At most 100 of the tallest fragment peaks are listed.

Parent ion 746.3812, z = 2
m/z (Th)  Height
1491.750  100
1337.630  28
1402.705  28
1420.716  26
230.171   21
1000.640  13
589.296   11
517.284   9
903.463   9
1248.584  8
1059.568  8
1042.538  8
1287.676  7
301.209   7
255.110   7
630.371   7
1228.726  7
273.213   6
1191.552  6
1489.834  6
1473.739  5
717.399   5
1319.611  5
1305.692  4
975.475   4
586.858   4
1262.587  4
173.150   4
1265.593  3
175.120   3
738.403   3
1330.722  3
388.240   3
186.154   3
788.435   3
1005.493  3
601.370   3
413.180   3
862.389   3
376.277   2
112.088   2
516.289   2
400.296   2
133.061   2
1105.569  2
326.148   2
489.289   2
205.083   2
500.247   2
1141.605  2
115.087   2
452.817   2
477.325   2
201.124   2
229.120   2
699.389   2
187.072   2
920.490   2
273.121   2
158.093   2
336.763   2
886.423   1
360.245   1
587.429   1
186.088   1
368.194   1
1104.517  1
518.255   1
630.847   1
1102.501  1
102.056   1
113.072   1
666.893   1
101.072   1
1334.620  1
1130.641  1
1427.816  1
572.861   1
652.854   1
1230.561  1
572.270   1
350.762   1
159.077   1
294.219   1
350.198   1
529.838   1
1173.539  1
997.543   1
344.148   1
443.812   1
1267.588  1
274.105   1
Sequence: (tmt)-ASEISADRVEDA (99%)
Mods: a TMT 6/10/11-plex tag on the N-terminus
Formula: C58[13C]4H103N16[15N]O25
Calculated monoisotopic mass: 1490.7416 Da
Share of listed intensity explained: 57%
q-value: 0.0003
Neutral mass: 1490.748 Da
Residues the ladder does not order: V9-E10
Peak assignments: 1491.750 prec; 1402.705 b11; 230.171 tag ion; 589.296 y5; 517.284 b3; 903.463 b7; 1059.568 b8; 1042.538 b8-NH3; 1287.676 b10; 301.209 b1; 630.371 b4; 273.213 a1; 1191.552 y11; 717.399 b5; 975.475 y9; 388.240 b2; 788.435 b6; 862.389 y8; 112.088 Imm-R-NH3; 489.289 a3; 205.083 y2; 500.247 int DRVE; 1141.605 b9-NH3; 699.389 b5-H2O; 187.072 y2-H2O; 360.245 a2; 1104.517 y10; 102.056 Imm-E; 572.270 y5-NH3; 1173.539 y11-H2O; 344.148 y6-NH3++; 274.105 int SAD

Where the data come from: Source organism: Cupriavidus necator H16. Conditions of this sample: strain: H16; material: cells. Protein cleavage by trypsin. For these measurements the instrument was Q Exactive. Fragment peaks have been charge-reduced to 1+ wherever their charge could be determined.